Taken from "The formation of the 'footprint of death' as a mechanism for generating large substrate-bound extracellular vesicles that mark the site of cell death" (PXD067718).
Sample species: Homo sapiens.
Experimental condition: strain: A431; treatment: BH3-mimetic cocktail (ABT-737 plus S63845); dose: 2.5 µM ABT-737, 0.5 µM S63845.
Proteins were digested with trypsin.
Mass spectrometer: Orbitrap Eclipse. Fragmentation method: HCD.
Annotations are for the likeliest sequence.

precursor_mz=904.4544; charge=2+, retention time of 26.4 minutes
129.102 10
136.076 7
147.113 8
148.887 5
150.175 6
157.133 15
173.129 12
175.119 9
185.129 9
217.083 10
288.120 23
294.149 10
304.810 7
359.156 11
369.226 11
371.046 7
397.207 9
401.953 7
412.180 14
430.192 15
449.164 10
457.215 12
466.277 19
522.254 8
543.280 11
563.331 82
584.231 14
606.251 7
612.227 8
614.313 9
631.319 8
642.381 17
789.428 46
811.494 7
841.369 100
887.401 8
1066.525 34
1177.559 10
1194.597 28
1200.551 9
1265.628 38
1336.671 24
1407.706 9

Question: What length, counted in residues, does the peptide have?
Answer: 17 residues long.

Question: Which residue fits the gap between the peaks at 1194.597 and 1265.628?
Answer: The difference is 71.031, which corresponds to alanine (A), residue mass 71.037.

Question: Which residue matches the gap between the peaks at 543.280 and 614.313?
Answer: The spacing comes out at 71.033. That corresponds to alanine (A), residue mass 71.037.

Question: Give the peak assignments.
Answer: 175.119 = y1+ +R, 369.226 = y3+ +PP, 466.277 = y4+ +P, 563.331 = y5+ +P, 789.428 = y7+ +PE, 1066.525 = y9+ +YN, 1194.597 = y10+ +Q, 1265.628 = y11+ +A, 1336.671 = y12+ +A, 1407.706 = y13+ +A, 185.129 = b2+ +AI, 543.280 = b6+, 614.313 = b7+ +A, 1177.559 = y10-NH3+, 157.133 = a2+, 217.083 = internal-SE, 288.120 = internal-SEA, 359.156 = internal-SEAA, 136.076 = Imm-Y

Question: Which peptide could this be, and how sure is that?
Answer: AISEAAAQYNPEPPPPR
Est. probability: 99%

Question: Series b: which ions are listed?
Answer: b2, b6 and b7.

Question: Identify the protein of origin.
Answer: Calpain small subunit 1 (CAPNS1, P04632), residues 68 to 84.

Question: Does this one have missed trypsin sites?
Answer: Missed cleavages: none.